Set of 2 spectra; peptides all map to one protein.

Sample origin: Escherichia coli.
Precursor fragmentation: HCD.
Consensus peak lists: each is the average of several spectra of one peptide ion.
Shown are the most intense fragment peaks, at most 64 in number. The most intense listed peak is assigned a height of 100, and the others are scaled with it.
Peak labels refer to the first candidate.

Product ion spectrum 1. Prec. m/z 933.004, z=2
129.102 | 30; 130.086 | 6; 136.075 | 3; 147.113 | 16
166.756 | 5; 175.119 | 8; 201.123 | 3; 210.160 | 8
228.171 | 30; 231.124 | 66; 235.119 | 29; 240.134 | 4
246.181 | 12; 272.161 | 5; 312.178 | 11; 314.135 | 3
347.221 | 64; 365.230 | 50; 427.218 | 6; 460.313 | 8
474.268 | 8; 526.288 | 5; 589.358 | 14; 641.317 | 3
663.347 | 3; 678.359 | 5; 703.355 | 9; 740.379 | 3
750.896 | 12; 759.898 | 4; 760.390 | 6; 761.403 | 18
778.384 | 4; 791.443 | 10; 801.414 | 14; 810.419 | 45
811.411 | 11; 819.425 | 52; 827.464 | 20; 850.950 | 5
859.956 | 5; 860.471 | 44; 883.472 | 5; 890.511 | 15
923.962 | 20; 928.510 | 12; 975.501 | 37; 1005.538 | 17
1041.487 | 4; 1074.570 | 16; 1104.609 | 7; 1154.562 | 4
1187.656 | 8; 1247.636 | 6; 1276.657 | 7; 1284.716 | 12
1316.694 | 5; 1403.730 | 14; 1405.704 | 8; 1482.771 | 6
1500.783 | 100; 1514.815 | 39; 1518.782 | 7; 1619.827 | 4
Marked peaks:
- y1+, 147.113
- y2+, 246.181
- y4+, 460.313
- y5+, 589.358
- y7+, 761.403
- y8+, 860.471
- y9+, 975.501
- y10+, 1074.570
- y11+, 1187.656
- y12+, 1316.694
- y13+, 1403.730
- y14+, 1500.783
- y14++, 750.896
- y15++, 819.425
- y16++, 883.472
- b2+, 228.171
- b3+, 365.230
- b6+, 678.359
- b7+, 791.443
- b8+, 890.511
- b9+, 1005.538
- b10+, 1104.609
- b12+, 1276.657
- b13+, 1405.704
- b13++, 703.355
- b14+, 1518.782
- b14++, 759.898
- b15+, 1619.827
- b15++, 810.419
- b16++, 859.956
- y1-H2O+, 129.102
- y1-NH3+, 130.086
- y14-H2O+, 1482.771
- b2-H2O+, 210.160
- b15-H2O++, 801.414
- b16-H2O++, 850.950
- internal TV, 201.123
- internal HP, 235.119
- internal PSE, 314.135
- internal PSEI, 427.218
- internal PSEIV, 526.288
- internal PSEIVN(deam), 641.317
- b14++ isotope, 760.390
Best match: VKHPSEIVN(deam)VGDEITVK
Confidence: 99%

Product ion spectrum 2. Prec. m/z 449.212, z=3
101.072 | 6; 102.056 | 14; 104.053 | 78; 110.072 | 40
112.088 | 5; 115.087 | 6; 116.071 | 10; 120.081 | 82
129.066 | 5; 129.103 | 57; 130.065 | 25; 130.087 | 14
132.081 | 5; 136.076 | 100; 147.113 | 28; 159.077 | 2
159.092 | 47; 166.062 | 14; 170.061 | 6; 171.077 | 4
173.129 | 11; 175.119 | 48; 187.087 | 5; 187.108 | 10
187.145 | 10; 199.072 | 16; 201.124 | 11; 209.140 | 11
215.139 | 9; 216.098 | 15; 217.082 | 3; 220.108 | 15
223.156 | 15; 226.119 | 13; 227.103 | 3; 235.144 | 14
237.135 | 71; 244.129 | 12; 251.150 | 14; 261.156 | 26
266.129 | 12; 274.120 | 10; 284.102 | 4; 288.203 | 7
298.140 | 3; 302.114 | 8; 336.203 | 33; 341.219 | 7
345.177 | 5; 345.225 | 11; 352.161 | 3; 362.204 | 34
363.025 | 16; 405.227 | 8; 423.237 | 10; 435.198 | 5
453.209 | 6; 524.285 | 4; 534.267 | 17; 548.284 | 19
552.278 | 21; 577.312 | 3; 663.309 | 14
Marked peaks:
- y1+, 147.113
- y2+, 261.156
- y3+, 362.204
- y4+, 548.284
- y5+, 663.309
- b2+, 237.135
- b3+, 336.203
- b4+, 423.237
- b5+, 552.278
- y1-H2O+, 129.103
- y1-NH3+, 130.087
- y2-NH3+, 244.129
- y3-NH3+, 345.177
- y4-NH3++, 266.129
- b4-H2O+, 405.227
- b5-H2O+, 534.267
- a2+, 209.140
- a5+, 524.285
- internal VS, 187.108
- internal SE-H2O, 199.072
- internal TN, 216.098
- internal SE, 217.082
- internal DW-CO, 274.120
- internal DW, 302.114
- internal HVSE, 453.209
- immonium E, 102.056
- immonium M, 104.053
- immonium H, 110.072
- immonium W, 159.092
Best match: VHVSEMDWTNK
Confidence: 99%

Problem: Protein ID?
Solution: Small ribosomal subunit protein bS1 (rpsA, P0AG67).

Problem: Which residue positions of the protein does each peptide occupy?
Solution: VKHPSEIVNVGDEITVK (228-244), VHVSEMDWTNK (304-314).

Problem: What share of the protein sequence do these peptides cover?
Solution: In residues: 28 of 557, or 5%.